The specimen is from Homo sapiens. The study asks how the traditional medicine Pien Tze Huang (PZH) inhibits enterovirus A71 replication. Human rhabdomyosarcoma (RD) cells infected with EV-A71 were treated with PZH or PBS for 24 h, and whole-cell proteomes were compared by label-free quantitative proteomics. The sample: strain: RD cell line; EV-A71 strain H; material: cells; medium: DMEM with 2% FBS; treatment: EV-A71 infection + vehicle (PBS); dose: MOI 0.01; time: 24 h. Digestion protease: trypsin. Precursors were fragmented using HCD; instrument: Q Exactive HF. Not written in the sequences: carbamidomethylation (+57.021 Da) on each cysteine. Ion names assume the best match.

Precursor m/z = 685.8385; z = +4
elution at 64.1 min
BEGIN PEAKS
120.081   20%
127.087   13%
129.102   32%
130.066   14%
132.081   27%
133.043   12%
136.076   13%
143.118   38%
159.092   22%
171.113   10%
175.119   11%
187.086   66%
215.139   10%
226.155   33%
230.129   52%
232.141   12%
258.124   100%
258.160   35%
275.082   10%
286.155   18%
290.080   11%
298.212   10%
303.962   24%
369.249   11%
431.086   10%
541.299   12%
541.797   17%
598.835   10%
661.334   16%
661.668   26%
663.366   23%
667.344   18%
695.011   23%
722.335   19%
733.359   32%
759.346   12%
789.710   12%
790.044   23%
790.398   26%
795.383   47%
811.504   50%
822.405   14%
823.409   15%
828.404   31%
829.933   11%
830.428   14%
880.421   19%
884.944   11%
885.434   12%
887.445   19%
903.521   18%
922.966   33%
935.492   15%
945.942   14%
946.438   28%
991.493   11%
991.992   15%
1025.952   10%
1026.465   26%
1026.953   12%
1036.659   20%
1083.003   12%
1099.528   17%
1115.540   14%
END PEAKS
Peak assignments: imm F = 120.08, imm C(cam) = 133.04, imm W = 159.09, y1+ = 175.12, int PK = 226.16, a2+ = 230.13, b2+ = 258.12, int WV-CO = 258.16, int WV = 286.16, int EC = 290.08, int LLA = 298.21, y17+++ = 661.33, y17+++ iso1 = 661.67, y11++ = 663.37, y18+++ = 695.01, y19+++ = 733.36, b6+ = 759.35, y20+++ = 795.38, y7+ = 811.50, y21+++ = 828.40, y14++ = 829.93, y14++ iso1 = 830.43, y15++ = 887.45, y16++ = 922.97, y17++ = 991.49, y17++ iso1 = 991.99, y9+ = 1036.66, y19++ = 1099.53
Putative peptide: AWVWN[Deamidated]THADFADECPKPELLAIR, 0.90
Modified residues: deamidation on N5 | Theoretical neutral mass: 2739.3115 Da | Precursor mass error: +4.9 ppm | Cleavages seen: 12 of 22 | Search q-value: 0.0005 | Precursor neutral mass: 2739.325 Da | Residues whose order the peaks leave open: A1-W2, F10-D12, E13-C14, P15-K16, P17-I22